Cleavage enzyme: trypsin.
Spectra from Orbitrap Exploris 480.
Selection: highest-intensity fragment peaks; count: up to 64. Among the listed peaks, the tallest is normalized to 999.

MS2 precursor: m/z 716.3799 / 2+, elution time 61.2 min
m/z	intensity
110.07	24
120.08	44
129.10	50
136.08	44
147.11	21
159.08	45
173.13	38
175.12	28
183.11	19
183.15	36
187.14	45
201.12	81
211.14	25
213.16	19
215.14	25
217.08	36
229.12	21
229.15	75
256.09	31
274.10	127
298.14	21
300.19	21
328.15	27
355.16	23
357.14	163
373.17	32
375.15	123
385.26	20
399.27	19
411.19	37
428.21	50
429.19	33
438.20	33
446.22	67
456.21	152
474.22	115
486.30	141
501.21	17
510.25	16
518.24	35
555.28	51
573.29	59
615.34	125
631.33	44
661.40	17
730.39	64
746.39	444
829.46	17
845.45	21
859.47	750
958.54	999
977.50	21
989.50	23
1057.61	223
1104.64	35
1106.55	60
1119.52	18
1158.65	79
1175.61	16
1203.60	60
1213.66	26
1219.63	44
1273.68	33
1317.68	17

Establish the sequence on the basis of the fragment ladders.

The precursor at m/z 716.3799, charge 2+, has a neutral mass of 1430.745 Da.

y ladder as read from the C-terminus, with water plus a proton (19.018) as the base:
y2 229.15: +210.13 = a mass that would fit L/I + P
y3 385.26: +156.11 = R
y4 486.30: +101.04 = T
y5 615.34: +129.04 = E
y6 746.39: +131.05 = M
y7 859.47: +113.08 = L/I
y8 958.54: +99.07 = V
y9 1057.61: +99.07 = V
y10 1158.65: +101.04 = T
y11 1273.68: +115.03 = D
The last y ion falls 158.07 short of MH+, which corresponds to a mass that would fit A + S, or G + T

The b series goes from the N-terminus, and its starting value is a proton (1.007):
b2 159.08: +158.07 = a mass that would fit A + S, or G + T
b3 274.10: +115.02 = D
b4 375.15: +101.05 = T
b5 474.22: +99.07 = V
b6 573.29: +99.07 = V
b(n) 1203.60: +630.31 = an unassigned stretch
Difference between MH+ less water and the last b ion: 210.14 = a mass that would fit L/I + P

Together the steps give [158.07 Da]DTVVLMETR[210.13 Da], with each open stretch written as its mass. Each L may be isoleucine.

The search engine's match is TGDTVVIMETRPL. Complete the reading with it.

158.07: TG, 158.069 by calculation
210.13: PL, 210.137 by calculation
The peptide's calculated mass is 1430.744 Da.

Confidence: high, 99%
Fragment assignments: 159.08 is b2; 173.13 is int. TV-CO; 183.11 is int. TV-H2O; 201.12 is int. TV; 211.14 is y2-H2O; 213.16 is int. VI; 217.08 is int. DT; 229.15 is y2; 256.09 is b3-H2O; 274.10 is b3; 300.19 is int. TVV; 357.14 is b4-H2O; 373.17 is int. GDTV; 375.15 is b4; 385.26 is y3; 446.22 is a5; 456.21 is b5-H2O; 474.22 is b5; 486.30 is y4; 518.24 is int. METR; 555.28 is b6-H2O; 573.29 is b6; 615.34 is y5; 746.39 is y6; 859.47 is y7; 958.54 is y8; 1057.61 is y9; 1158.65 is y10; 1175.61 is a11; 1203.60 is b11; 1273.68 is y11